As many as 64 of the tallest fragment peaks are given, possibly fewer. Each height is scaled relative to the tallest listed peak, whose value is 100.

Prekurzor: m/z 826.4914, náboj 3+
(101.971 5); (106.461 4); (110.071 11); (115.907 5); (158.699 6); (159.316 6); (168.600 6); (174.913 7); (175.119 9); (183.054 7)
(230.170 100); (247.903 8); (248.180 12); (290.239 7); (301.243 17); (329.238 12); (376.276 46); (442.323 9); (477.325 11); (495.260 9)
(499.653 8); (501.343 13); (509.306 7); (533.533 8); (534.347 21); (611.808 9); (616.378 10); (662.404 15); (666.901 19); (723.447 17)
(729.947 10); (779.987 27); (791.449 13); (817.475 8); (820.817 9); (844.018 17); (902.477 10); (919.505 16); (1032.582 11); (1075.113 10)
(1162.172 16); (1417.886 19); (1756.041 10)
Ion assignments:
376.276: y1
477.325: y2
534.347: y3
662.404: y4
791.449: y5
919.505: y6
1032.582: y7
1075.113: y14++
329.238: b1
442.323: b2
616.378: b6++
666.901: b7++
723.447: b8++
779.987: b9++
844.018: b10++
902.477: y6-NH3
301.243: a1
820.817: prec-NH3+++
230.170: intact tag
Leading candidate: [TMT6plex]-VLETK[TMT6plex]W[Oxidation]TLLQEQGTK[TMT6plex]
Estimated probability: 70%
Precursor neutral mass: 2476.452 Da

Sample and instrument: This one is from Canis lupus familiaris. Sample details: strain: MDCK-II. The proteins were cleaved with trypsin. MS used: Orbitrap Fusion Lumos.